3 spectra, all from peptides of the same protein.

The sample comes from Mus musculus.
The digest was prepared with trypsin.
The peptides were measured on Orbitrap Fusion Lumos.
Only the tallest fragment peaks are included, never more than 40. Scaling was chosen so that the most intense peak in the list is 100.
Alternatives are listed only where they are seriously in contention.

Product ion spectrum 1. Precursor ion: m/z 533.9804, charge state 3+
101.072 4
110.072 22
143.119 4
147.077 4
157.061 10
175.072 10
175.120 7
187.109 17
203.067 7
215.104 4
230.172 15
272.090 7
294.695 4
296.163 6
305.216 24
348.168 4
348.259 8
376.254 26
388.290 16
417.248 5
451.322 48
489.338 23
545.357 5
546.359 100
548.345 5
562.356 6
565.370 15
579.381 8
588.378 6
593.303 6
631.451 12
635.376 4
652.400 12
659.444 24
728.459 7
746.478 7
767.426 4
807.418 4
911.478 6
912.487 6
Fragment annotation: 451.322 y1 +K[+304.2071] | 565.370 y2 +N | 652.400 y3 +S | 767.426 y4 +D | 376.254 b1 +[+304.2071]-A | 489.338 b2 +L | 546.359 b3 +G | 659.444 b4 +I | 746.478 b5 +S | 548.345 y2-NH3 | 635.376 y3-NH3 | 728.459 b5-H2O | 348.259 a1 | 631.451 a4 | 147.077 SS-CO internal | 157.061 SS-H2O internal | 175.072 SS internal | 203.067 SD internal | 305.216 cleaved tag
Peptide call: [+304.2071]-ALGISSDSNK[+304.2071]
Confidence: confident
Could also be: -

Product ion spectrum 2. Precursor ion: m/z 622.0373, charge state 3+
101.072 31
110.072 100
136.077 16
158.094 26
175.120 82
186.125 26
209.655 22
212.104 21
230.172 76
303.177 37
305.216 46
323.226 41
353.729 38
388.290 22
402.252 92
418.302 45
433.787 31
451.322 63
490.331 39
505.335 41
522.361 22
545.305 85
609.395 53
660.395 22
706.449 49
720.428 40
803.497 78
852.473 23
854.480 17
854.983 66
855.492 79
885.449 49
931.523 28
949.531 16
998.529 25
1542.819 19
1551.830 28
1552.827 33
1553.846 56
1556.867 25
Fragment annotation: 175.120 y1 +R | 303.177 y3 +GA | 545.305 y5 +LE | 885.449 y8 +PQD | 998.529 y9 +L | 433.787 b2++ +[+304.2071]-K[+304.2071]E | 490.331 b3++ +L | 660.395 b6++ +PQD | 158.094 y1-NH3 | 101.072 immonium Q | 305.216 cleaved tag
Peptide call: [+304.2071]-K[+304.2071]ELPQDLEGAR
Confidence: probable
Could also be: -

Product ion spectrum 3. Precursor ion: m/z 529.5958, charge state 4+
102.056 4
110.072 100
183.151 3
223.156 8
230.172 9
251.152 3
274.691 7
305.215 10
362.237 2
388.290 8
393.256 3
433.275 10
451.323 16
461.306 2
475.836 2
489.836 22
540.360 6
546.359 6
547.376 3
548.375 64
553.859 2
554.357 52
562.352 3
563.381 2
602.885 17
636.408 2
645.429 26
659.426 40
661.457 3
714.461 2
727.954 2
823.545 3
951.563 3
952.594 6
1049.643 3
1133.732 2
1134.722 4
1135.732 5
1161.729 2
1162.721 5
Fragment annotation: 451.323 y1 +K[+304.2071] | 548.375 y2 +P | 274.691 y2++ | 661.457 y3 +I | 393.256 y8++++ | 362.237 b1 +[+304.2071]-G | 433.275 b2 +A | 546.359 b3 +L | 489.836 b4++ +K[+304.2071] | 554.357 b5++ +E | 602.885 b6++ +P | 659.426 b7++ +I | 727.954 b8++ +H | 223.156 IH-CO internal | 251.152 IH internal | 562.352 K[+304.2071]E internal | 102.056 immonium E | 110.072 immonium H | 305.215 cleaved tag
Peptide call: [+304.2071]-GALK[+304.2071]EPIHIPK[+304.2071]
Confidence: confident
Could also be: -

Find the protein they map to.
Triple functional domain protein (Trio, Q0KL02).